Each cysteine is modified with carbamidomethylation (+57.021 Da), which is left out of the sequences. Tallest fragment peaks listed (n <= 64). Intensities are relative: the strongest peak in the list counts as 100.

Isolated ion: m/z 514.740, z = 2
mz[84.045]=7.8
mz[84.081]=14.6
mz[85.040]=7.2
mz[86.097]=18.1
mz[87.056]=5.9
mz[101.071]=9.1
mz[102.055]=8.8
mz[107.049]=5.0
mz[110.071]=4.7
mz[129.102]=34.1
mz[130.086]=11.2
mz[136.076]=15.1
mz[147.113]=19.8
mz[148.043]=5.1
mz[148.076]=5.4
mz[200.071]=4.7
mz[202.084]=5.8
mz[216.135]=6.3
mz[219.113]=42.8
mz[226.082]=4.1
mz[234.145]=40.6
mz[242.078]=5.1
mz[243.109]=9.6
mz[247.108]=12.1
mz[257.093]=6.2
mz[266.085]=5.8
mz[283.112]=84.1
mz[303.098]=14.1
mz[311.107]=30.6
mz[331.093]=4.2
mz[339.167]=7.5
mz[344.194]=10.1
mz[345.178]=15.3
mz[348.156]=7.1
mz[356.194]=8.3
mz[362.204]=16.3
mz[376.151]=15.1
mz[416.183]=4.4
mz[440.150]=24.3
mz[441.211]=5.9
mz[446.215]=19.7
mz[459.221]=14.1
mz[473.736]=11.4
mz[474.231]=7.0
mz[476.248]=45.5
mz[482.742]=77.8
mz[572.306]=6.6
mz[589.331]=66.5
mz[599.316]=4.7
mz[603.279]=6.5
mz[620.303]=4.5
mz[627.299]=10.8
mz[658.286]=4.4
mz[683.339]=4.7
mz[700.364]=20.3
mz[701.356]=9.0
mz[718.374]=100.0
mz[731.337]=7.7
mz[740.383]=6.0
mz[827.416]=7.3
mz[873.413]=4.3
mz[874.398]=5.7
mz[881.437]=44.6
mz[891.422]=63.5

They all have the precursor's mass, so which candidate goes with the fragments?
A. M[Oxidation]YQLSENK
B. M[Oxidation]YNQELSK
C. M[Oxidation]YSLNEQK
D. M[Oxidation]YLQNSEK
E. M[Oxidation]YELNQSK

Candidate E: M[Oxidation]YELNQSK. Per candidate, the matched b and y ions number 5 for A, 6 for B, 5 for C, 5 for D and 9 for E.

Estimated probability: 0.99
Assigned peaks:
718.374: y(6)
283.112: a(2)
482.742: p-CH4SO^2
589.331: y(5)
476.248: y(4)
881.437: y(7)
234.145: y(2)
129.102: y(1)-H2O
311.107: b(2)
440.150: b(3)
700.364: y(6)-H2O
147.113: y(1)
86.097: imm. L/I
362.204: y(3)
345.178: y(3)-NH3
376.151: b(3)-CH4SO
136.076: imm. Y
84.081: imm. K-NH3
459.221: y(4)-NH3
247.108: b(2)-CH4SO
130.086: y(1)-NH3
344.194: y(3)-H2O
243.109: internal-NQ
101.071: imm. Q
701.356: y(6)-H2O M+1
102.055: imm. E
356.194: internal-LNQ
84.045: imm. E-H2O
731.337: b(6)-CH4SO
572.306: y(5)-NH3
603.279: b(5)-CH4SO
216.135: y(2)-H2O
87.056: imm. N